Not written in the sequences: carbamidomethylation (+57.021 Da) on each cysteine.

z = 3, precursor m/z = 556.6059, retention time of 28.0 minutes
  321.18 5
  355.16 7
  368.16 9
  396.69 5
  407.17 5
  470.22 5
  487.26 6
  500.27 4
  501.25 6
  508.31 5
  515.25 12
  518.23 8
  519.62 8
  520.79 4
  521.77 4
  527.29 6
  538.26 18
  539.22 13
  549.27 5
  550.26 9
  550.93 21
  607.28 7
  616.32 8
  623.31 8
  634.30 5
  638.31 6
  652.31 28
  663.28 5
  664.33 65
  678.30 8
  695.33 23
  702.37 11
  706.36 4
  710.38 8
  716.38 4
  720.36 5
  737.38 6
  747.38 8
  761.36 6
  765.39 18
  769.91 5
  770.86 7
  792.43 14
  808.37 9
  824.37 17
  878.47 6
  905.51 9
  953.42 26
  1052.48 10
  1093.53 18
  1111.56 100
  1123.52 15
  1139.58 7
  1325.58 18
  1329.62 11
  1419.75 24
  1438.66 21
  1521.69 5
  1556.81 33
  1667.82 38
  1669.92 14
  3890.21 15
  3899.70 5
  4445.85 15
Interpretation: KTLSDAVEEGHYYR
Reliability: very strong, 99%
Modifications: none; Molecular formula: C73H110N20O25; Calculated monoisotopic mass: 1666.7951 Da; Intensity explained: 28%; Backbone bonds with an ion: 9 of 13; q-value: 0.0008
Labelled peaks:
  321.18 5 (n/a)
  355.16 7 (n/a)
  368.16 9 (n/a)
  396.69 5 (n/a)
  407.17 5 (n/a)
  470.22 5 (n/a)
  487.26 6 (n/a)
  500.27 4 (n/a)
  501.25 6 (y_3)
  508.31 5 (n/a)
  515.25 12 (n/a)
  518.23 8 (y_8-NH3^2)
  519.62 8 (n/a)
  520.79 4 (n/a)
  521.77 4 (n/a)
  527.29 6 (n/a)
  538.26 18 (n/a)
  539.22 13 (n/a)
  549.27 5 (n/a)
  550.26 9 (n/a)
  550.93 21 (parent-NH3^3)
  607.28 7 (n/a)
  616.32 8 (b_6)
  623.31 8 (n/a)
  634.30 5 (n/a)
  638.31 6 (y_4)
  652.31 28 (n/a)
  663.28 5 (n/a)
  664.33 65 (n/a)
  678.30 8 (y_5-NH3)
  695.33 23 (y_5)
  702.37 11 (n/a)
  706.36 4 (n/a)
  710.38 8 (n/a)
  716.38 4 (n/a)
  720.36 5 (n/a)
  737.38 6 (n/a)
  747.38 8 (n/a)
  761.36 6 (y_13-H2O^2)
  765.39 18 (n/a)
  769.91 5 (n/a)
  770.86 7 (n/a)
  792.43 14 (n/a)
  808.37 9 (n/a)
  824.37 17 (y_6)
  878.47 6 (n/a)
  905.51 9 (n/a)
  953.42 26 (y_7)
  1052.48 10 (y_8)
  1093.53 18 (n/a)
  1111.56 100 (n/a)
  1123.52 15 (y_9)
  1139.58 7 (n/a)
  1325.58 18 (y_11)
  1329.62 11 (n/a)
  1419.75 24 (n/a)
  1438.66 21 (y_12)
  1521.69 5 (y_13-H2O)
  1556.81 33 (n/a)
  1667.82 38 (parent)
  1669.92 14 (n/a)
  3890.21 15 (n/a)
  3899.70 5 (n/a)
  4445.85 15 (n/a)

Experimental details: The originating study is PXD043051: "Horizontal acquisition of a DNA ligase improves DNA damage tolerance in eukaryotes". The sample analysed here came from Adineta vaga. The sample: material: whole animal soluble protein extract. For digestion, trypsin was used. Run on timsTOF Pro.